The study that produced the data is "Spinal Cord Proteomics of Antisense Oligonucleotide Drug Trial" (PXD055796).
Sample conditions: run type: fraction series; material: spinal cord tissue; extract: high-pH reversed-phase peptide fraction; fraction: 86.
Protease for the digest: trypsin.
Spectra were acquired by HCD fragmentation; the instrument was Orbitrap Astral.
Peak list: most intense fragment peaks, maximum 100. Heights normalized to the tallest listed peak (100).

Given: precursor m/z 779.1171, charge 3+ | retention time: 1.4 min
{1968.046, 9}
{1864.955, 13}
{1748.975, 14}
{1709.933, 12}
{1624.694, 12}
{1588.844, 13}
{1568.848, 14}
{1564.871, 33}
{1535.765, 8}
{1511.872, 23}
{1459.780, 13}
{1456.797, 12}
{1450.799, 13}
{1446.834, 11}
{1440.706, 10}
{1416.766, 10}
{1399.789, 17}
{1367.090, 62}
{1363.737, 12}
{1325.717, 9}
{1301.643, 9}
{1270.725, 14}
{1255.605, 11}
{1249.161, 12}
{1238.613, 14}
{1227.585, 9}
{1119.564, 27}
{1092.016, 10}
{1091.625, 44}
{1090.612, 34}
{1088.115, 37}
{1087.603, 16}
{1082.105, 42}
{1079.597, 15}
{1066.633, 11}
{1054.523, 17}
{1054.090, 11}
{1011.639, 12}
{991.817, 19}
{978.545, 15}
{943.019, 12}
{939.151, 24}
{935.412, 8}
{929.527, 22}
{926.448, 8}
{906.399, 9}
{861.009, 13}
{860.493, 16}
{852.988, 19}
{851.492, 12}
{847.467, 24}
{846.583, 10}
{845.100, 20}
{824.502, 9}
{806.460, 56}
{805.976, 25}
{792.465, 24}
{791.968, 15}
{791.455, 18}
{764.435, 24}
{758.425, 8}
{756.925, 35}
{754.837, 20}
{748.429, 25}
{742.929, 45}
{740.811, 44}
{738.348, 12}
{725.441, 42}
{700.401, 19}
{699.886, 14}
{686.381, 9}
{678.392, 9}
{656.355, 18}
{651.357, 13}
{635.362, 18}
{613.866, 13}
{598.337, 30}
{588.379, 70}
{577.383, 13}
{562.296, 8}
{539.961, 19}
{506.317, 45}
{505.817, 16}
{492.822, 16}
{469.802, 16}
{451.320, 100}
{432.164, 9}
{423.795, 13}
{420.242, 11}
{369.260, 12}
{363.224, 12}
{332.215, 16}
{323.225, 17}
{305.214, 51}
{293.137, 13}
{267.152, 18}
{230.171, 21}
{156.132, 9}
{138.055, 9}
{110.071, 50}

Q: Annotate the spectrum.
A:
* 451.320 = y1 +K[+304.2071]
* 588.379 = y2 +H
* 725.441 = y3 +H
* 363.224 = y3++
* 824.502 = y4 +V
* 1066.633 = y6 +EI
* 598.337 = y7++ +E
* 369.260 = b1++ +[+304.2071]-K[+304.2071]
* 1011.639 = b3 +HH
* 506.317 = b3++
* 635.362 = b5++ +EE
* 699.886 = b6++ +E
* 1511.872 = b7 +I
* 805.976 = b8++ +V
* 943.019 = b10++ +HH
* 846.583 = a2
* 110.071 = imm. H
* 305.214 = cleaved tag

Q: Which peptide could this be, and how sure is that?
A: [+304.2071]-K[+304.2071]HHEEEIVHHK[+304.2071]
Conf.: 99%
Alternatives: none found

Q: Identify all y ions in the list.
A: y1, y2, y3, y4, y6 and y7.

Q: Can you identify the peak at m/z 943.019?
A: The peak at m/z 943.019 comes from b10++, that is, the first 10 residues (KHHEEEIVHH), charge 2+.